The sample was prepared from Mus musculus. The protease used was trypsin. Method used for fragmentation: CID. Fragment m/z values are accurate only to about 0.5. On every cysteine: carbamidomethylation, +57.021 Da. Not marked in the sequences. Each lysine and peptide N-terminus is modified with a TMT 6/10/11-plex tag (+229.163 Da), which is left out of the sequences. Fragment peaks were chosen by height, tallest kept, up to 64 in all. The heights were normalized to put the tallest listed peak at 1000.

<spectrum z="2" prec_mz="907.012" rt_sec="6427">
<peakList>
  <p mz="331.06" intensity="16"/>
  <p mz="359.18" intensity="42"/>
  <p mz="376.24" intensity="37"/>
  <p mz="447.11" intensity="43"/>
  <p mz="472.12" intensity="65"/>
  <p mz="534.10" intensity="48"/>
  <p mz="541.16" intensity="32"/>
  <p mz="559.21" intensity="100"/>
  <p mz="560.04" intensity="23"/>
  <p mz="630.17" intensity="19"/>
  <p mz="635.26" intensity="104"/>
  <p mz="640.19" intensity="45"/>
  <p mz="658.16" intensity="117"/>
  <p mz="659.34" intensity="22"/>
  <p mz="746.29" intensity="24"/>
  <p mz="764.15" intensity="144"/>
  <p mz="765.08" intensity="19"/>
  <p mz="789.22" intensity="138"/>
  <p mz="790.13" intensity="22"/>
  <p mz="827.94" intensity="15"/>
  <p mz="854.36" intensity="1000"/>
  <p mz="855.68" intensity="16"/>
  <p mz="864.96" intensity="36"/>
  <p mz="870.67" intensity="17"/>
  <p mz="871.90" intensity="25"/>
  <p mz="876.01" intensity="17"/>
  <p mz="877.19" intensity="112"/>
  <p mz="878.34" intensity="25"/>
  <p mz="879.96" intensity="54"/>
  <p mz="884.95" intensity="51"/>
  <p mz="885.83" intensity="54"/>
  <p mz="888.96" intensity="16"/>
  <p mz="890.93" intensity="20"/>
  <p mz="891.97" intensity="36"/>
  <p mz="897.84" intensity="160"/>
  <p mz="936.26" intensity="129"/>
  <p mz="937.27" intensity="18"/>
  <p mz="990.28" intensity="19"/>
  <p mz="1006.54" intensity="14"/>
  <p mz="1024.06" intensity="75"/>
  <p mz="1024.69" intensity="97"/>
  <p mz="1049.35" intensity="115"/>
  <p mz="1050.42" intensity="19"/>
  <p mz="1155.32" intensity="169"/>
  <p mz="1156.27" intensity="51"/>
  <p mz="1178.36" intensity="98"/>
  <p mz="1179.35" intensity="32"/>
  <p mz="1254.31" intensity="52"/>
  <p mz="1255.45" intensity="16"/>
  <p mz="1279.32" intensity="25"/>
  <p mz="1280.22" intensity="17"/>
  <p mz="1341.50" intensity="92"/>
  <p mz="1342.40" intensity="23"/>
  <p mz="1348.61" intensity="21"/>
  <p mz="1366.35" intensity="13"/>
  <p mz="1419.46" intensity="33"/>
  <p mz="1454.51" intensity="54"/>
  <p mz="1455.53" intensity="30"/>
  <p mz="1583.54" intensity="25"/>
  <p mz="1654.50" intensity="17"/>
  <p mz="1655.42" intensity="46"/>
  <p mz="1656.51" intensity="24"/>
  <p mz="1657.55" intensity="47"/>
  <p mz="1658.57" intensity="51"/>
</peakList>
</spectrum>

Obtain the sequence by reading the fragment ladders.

The precursor's neutral mass is 1812.009 Da, given m/z 907.012 and charge 2+.

y-ion series, C-terminus onward, starting at 19.018 (water plus a proton):
y1 376.24: +357.22 = K(+229.16)
y2 447.11: +70.87 = A
y3 534.10: +86.99 = S
y4 635.26: +101.16 = T
y5 764.15: +128.89 = E
y6 877.19: +113.04 = L/I
y7 1024.69: +147.50 = F
y8 1155.32: +130.63 = M
y9 1254.31: +98.99 = V
y10 1341.50: +87.19 = S
y11 1454.51: +113.01 = L/I
From the last y ion up to MH+: 358.51 = E with the terminal +229.16

Start at 1.007 (a proton) and follow the b series from the N-terminus:
b2 472.12: +471.11 = a mass that would fit E + L/I, or N + Q, after taking off the terminal +229.16
b3 559.21: +87.09 = S
b4 658.16: +98.95 = V
b5 789.22: +131.06 = M
b6 936.26: +147.04 = F
b7 1049.35: +113.09 = L/I
b8 1178.36: +129.01 = E
b9 1279.32: +100.96 = T
What is left from the last b ion to MH+ less water: 515.69 = a gap, not read here

Matched peptide: ELSVMFIETSAK. Calculated mass: 1812.011 Da. These steps cannot tell L from I.

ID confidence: near certain
Explained peaks: {"y8": 1155.32, "parent-H2O²⁺": 897.84, "y5": 764.15, "b5": 789.22, "b6": 936.26, "b4": 658.16, "b7": 1049.35, "y6": 877.19, "y4": 635.26, "b3": 559.21, "b8": 1178.36, "y7": 1024.69, "y10": 1341.50, "b2": 472.12, "y11": 1454.51, "y9": 1254.31, "y8 M+1": 1156.27, "y3": 534.10, "b4-H2O": 640.19, "y2": 447.11, "y1": 376.24, "b11-H2O": 1419.46, "b8 M+1": 1179.35, "b3-H2O": 541.16, "y11 M+1": 1455.53, "b9": 1279.32, "y6 M+1": 878.34, "y5-H2O": 746.29, "y10 M+1": 1342.40, "b3 M+1": 560.04, "b4 M+1": 659.34, "b5 M+1": 790.13, "b10-H2O": 1348.61, "y5 M+1": 765.08, "b7 M+1": 1050.42, "b6 M+1": 937.27, "b9 M+1": 1280.22, "y9 M+1": 1255.45}